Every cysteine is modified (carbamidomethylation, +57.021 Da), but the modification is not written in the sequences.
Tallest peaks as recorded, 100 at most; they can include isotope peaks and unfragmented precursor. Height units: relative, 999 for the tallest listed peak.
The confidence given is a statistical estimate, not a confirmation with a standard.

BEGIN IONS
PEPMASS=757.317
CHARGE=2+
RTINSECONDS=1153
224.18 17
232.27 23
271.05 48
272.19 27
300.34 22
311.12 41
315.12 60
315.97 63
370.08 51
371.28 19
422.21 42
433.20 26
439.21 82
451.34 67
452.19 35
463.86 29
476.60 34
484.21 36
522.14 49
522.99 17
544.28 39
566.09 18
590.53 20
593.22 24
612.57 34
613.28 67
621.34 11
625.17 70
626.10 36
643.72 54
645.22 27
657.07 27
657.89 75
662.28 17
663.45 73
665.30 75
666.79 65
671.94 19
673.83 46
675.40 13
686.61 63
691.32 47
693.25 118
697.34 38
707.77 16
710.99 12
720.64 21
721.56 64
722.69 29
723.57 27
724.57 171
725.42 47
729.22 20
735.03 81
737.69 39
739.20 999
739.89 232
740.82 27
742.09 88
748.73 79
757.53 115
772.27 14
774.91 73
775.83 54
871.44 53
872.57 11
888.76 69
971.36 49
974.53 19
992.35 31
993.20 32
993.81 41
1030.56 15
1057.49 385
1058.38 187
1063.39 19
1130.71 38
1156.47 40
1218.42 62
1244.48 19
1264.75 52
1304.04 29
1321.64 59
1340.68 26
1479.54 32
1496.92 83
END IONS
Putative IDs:
#1 AQASVGEM[+15.9949]SDAM[+15.9949]ER, probability 0.99
Formula: C57H96N18O26S2 | Backbone bonds with an ion: 7 of 13 | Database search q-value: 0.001 | Organism: Cutibacterium granulosum | Observed mass: 1512.619 Da
Peak annotations:
433.20 → y3-H2O
439.21 → b5-H2O
451.34 → y3
522.14 → y4
522.99 → y4+i
657.89 → y12²⁺
724.57 → y6
725.42 → y6+i
871.44 → y7
872.57 → y7+i
974.53 → b10-H2O
1057.49 → y9
1058.38 → y9+i
1156.47 → y10
1321.64 → b13-H2O

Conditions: This sample is of Cutibacterium granulosum DSM 20700 origin. Proteins were subjected to digestion with trypsin. Tandem mass spectra were obtained on Orbitrap Fusion Lumos by means of CID fragmentation. Fragments were measured at unit resolution, so match them within 0.5 m/z.